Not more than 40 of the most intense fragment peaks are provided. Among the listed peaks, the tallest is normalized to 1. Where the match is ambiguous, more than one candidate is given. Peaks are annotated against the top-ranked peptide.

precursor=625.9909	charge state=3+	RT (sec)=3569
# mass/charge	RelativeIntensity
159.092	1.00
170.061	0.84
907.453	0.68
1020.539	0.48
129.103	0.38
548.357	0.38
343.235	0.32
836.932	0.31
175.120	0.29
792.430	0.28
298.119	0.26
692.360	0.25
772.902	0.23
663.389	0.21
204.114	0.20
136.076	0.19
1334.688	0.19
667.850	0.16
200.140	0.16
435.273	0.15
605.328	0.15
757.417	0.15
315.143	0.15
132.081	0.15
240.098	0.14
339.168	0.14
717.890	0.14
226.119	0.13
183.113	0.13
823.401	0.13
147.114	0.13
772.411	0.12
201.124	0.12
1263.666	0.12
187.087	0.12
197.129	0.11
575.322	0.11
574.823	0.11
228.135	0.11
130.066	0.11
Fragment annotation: 175.12 y1 +R | 435.27 y3 +FI | 548.36 y4 +L | 663.39 y5 +D | 792.43 y6 +E | 907.45 y7 +D | 1020.54 y8 +L | 574.82 y9++ +K | 1263.67 y10 +D | 1334.69 y11 +A | 667.85 y11++ | 315.14 b2 +WQ | 772.41 y13-H2O++ | 772.90 y13-NH3++ | 836.93 y14-NH3++ | 298.12 b2-NH3 | 200.14 int. QV-CO | 228.14 int. QV | 159.09 imm W | 575.32 y9++ 13C
Sequence: WQQVADKLDEDLFIR
Estimated confidence: confident
Could also be: none found
Modified residues: none | Monoisotopic mass: 1874.9527 Da | Mass error: -1.0 ppm | Share of listed intensity explained: 58% | Backbone bonds with an ion: 11 of 14 | Observed mass: 1874.951 Da | Residues the ladder does not order: W1-Q2, Q3-V4, F13-I14

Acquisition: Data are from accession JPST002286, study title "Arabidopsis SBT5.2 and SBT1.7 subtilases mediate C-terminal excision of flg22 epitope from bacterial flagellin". Apoplastic fluid or o-chlorophenol-extracted culture medium proteins (or gel pieces) reduced with TCEP, alkylated, Lys-C/trypsin digested, C18 desalted; flagellin digests extracted without trypsin. Nano-LC C18, Q Exactive DDA, HCD top10. Sample details: organism: Arabidopsis thaliana; strain: Columbia; material: submerged culture medium; genotype: wild type; medium: B5 liquid medium with 1% sucrose; extract: Lys-C/trypsin digest. The digesting enzyme was trypsin. The fragmentation method was HCD, and the measurements were made on Q Exactive.